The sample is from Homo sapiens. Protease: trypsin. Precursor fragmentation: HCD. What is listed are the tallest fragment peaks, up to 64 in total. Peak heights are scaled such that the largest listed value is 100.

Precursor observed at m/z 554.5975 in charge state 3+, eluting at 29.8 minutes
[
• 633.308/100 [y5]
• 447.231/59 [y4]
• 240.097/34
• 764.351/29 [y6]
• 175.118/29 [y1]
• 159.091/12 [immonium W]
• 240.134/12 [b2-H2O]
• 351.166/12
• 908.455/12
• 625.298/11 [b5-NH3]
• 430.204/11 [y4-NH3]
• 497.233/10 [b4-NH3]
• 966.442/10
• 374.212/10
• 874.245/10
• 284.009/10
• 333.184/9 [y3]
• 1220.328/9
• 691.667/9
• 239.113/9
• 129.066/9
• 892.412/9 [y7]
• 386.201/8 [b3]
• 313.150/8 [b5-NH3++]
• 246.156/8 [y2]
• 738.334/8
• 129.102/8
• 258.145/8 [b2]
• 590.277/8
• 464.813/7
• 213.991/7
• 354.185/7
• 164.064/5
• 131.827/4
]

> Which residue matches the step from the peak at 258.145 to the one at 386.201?
The step is 128.056; glutamine (Q) has residue mass 128.059 and matches it.

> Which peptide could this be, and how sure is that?
1. KEQQQQQMWNSAR | 0.99

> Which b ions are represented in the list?
b2 and b3.